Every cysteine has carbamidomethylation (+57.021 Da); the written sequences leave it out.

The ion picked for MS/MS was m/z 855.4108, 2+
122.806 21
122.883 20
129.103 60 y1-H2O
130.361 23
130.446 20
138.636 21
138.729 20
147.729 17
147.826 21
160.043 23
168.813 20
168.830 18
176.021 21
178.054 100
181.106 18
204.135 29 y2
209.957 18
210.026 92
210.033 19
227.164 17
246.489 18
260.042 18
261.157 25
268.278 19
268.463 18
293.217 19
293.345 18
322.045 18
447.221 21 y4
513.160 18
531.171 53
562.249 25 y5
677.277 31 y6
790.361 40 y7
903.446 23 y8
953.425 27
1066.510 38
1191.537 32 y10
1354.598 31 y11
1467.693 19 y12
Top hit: KNIYCQIIDDNEGK
Estimated probability: 0.99
Monoisotopic mass: 1708.8090 Da; Error: -1.2 ppm; Matched intensity: 28%; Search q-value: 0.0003; From protein: Large ribosomal subunit protein uL18 (rplR, Q1Q160); Observed mass: 1708.807 Da; Residues whose order the peaks leave open: K1-N2, C5-Q6, N11-E12, G13-K14

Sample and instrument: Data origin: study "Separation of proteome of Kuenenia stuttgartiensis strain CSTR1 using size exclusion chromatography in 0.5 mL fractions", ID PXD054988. Organism(s): Candidatus Kuenenia stuttgartensis. Experimental condition: run type: fraction series; strain: CSTR1; material: cell extract; extract: size exclusion fraction F4 (0.5 mL); fraction: F4. Digestion enzyme: trypsin. Acquired on Orbitrap Fusion with HCD.